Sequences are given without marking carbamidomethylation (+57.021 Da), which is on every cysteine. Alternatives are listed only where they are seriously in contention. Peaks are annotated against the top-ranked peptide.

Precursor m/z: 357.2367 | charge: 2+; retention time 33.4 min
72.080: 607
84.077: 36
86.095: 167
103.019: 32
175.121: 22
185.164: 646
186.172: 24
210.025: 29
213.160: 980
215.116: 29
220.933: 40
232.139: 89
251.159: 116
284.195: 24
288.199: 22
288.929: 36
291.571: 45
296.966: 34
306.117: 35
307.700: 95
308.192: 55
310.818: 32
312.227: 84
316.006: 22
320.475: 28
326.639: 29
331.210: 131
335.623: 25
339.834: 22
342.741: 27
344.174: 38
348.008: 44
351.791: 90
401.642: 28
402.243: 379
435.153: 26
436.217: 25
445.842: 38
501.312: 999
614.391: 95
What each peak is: 175.121 [y1+ +R], 232.139 [y2+ +G], 331.210 [y3+ +V], 402.243 [y4+ +A], 501.312 [y5+ +V], 251.159 [y5++], 614.391 [y6+ +I], 307.700 [y6++], 213.160 [b2+ +VI], 312.227 [b3+ +V], 215.116 [y2-NH3+], 185.164 [a2+], 284.195 [IVA internal], 72.080 [imm(V)], 86.095 [imm(L/I)]
Suggested sequence: VIVAVGR [tentative, 60%] or VLVAVGR [doubtful, 35%]

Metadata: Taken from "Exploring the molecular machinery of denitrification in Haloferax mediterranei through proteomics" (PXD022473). Source species: Haloferax mediterranei ATCC 33500. Recorded for this sample: strain: R-4 (ATCC 33500); material: membrane fraction (detergent micelles); genotype: wild type; treatment: anaerobic with 50 mM nitrate (denitrifying); time: 6 days anaerobic incubation; medium: 20% salt water with 0.5% yeast extract; extract: Triton X-100 solubilised membrane proteins; method: reversed-phase peptide LC, positive ESI QTOF, Auto MS/MS. Digestion: trypsin. Fragmented using CID.